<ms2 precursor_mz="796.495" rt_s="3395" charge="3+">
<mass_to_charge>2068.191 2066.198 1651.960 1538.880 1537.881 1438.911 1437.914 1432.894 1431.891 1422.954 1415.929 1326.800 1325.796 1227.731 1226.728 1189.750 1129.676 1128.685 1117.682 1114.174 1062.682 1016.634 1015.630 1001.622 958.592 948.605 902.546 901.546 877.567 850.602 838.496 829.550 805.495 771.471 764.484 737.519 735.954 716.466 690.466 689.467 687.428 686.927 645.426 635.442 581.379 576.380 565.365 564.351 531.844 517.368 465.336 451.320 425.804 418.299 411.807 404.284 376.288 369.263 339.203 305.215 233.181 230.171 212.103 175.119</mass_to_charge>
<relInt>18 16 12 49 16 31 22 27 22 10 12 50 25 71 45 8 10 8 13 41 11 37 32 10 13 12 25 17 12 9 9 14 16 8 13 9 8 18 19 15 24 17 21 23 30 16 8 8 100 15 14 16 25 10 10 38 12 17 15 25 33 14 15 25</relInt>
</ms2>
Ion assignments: 175.119 (y1 +R), 564.351 (y4 +LYI), 805.495 (y6 +QI), 1015.630 (y8 +PL), 1129.676 (y9 +N), 1226.728 (y10 +P), 1325.796 (y11 +V), 1537.881 (y13 +PD), 737.519 (b1 +(tmtpro)-K(tmtpro)), 369.263 (b1^2+), 850.602 (b2 +L), 425.804 (b2^2+), 1062.682 (b4 +PD), 531.844 (b4^2+), 581.379 (b5^2+ +V), 686.927 (b7^2+ +PN), 901.546 (y7-NH3), 339.203 (int(PLQ)), 305.215 (cleaved tag), 687.428 (b7^2+ iso1), 1016.634 (y8 iso1)
Proposed sequence: (tmtpro)-K(tmtpro)LPDVPNPLQILYIR
P(correct): 0.99
Chemical formula: C100[13C]14H189N23[15N]4O27
Theoretical neutral mass: 2386.4597 Da
Matched intensity: 38%
Bond coverage: 9 of 14
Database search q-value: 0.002
Measured neutral mass: 2386.463 Da
Stretches of unproven order: P3-D4, P8-L9, Q10-I11, L12-I14

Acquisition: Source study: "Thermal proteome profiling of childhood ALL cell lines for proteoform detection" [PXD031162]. The sample material stems from Homo sapiens. The sample: material: cells; health: childhood B cell precursor acute lymphoblastic leukemia; extract: soluble protein after heat treatment; fraction: 56. Proteins were proteolysed with trypsin. For these measurements the instrument was Q Exactive HF and fragmentation was done by HCD.